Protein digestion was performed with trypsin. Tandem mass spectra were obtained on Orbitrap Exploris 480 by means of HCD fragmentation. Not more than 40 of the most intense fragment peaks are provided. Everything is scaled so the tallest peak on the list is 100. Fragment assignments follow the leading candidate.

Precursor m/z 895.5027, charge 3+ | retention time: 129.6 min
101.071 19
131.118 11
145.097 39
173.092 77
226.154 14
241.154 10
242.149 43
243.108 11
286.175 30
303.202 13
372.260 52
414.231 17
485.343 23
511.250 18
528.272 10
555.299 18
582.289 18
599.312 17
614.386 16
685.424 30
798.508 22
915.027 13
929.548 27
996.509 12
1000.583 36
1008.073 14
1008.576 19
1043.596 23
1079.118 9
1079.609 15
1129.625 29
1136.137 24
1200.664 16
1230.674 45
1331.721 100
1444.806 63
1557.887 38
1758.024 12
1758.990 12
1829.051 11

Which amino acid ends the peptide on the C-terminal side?
Lysine [K].

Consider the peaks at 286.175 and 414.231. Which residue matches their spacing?
The spacing of 128.056 matches glutamine (Q), whose residue mass is 128.059.

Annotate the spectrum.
[(372.26, "y_3"), (485.34, "y_4"), (614.39, "y_5"), (685.42, "y_6"), (798.51, "y_7"), (929.55, "y_8"), (1000.58, "y_9"), (1129.63, "y_10"), (1230.67, "y_11"), (1331.72, "y_12"), (1444.81, "y_13"), (1557.89, "y_14"), (1829.05, "y_17"), (915.03, "y_17(2+)"), (1008.07, "y_19(2+)"), (1043.60, "y_20(2+)"), (1079.12, "y_21(2+)"), (1136.14, "y_22(2+)"), (173.09, "b_2"), (286.18, "b_3"), (414.23, "b_4"), (528.27, "b_5"), (599.31, "b_6"), (511.25, "b_5-NH3"), (582.29, "b_6-NH3"), (996.51, "b_11-H2O"), (145.10, "a_2"), (226.15, "int. PK"), (242.15, "int. LQ"), (243.11, "int. QN"), (101.07, "Imm-Q"), (1008.58, "y_19(2+) M+1")]

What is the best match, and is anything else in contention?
{"TALQNAASVASLLITTEAMIAELPKK": "99%"}

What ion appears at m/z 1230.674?
Peak m/z 1230.674 -> y_11: the last 11 residues (TEAMIAELPKK), charge 1+.